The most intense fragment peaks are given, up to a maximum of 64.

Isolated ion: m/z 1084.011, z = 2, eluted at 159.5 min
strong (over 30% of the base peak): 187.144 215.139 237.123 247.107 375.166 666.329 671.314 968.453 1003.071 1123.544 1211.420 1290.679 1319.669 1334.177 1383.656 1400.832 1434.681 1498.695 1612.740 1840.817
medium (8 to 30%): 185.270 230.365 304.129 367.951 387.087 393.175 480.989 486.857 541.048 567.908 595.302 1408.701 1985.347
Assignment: AGYTYLDPVSEM[Oxidation]TFGGLAMK
ID confidence: 40%
Other contenders: AGYTYLDPVSEMTFGGLAM[Oxidation]K - 20%
Labelled peaks, taking the likeliest candidate: 375.166 b4-H2O; 393.175 b4; 1123.544 y11-CH4SO; 1319.669 y13-CH4SO; 1383.656 y13; 1498.695 y14

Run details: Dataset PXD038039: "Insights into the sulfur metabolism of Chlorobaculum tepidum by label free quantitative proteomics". Sample source (organism): Chlorobaculum tepidum TLS. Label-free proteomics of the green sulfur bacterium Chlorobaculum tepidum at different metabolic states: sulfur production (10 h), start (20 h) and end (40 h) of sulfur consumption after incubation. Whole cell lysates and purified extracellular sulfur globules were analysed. The sample: material: whole cell lysate; time: 20 hours post incubation. Peptides were produced with trypsin as the protease. Dissociation method: HCD.